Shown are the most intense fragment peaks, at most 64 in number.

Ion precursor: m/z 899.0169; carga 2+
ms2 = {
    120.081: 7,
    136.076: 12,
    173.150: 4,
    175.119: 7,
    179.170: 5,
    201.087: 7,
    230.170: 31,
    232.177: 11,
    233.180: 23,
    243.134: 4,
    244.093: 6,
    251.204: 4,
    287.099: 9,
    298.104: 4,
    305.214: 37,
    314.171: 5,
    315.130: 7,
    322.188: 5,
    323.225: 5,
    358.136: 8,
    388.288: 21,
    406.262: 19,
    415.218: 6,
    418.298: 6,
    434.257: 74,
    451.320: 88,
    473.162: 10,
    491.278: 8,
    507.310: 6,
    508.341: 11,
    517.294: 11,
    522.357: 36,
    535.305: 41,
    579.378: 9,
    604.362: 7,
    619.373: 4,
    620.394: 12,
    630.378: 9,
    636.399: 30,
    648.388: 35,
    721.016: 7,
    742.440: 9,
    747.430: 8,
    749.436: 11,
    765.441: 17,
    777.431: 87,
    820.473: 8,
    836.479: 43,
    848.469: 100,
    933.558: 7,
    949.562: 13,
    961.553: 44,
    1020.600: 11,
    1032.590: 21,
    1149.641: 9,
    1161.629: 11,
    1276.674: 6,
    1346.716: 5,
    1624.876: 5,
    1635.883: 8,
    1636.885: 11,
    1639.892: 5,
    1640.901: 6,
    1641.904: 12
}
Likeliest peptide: [+304.2071]-ETLEAIAENAK[+304.2071]
Est. probability: 99%
Intensity explained: 75%; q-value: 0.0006; Stretches of unproven order: none
Fragment assignments:
int. EA	201.087
int. LE	243.134
int. EN	244.093
whole tag	305.214
int. LEA	314.171
int. AEN	315.130
a1	406.262
int. TLEA	415.218
b1	434.257
y1	451.320
a2	507.310
b2-H2O	517.294
y2	522.357
b2	535.305
y3-NH3	619.373
a3	620.394
b3-H2O	630.378
y3	636.399
b3	648.388
y4-H2O	747.430
a4	749.436
y4	765.441
b4	777.431
a5	820.473
y5	836.479
b5	848.469
a6	933.558
y6	949.562
b6	961.553
y7	1020.600
b7	1032.590
y8	1149.641
b8	1161.629
b10	1346.716

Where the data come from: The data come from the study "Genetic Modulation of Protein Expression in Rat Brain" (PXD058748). organism=Rattus norvegicus. Recorded for this sample: material: whole brain. The protein sample was treated with trypsin for digestion. MS2 spectra: HCD, acquired on Orbitrap Fusion.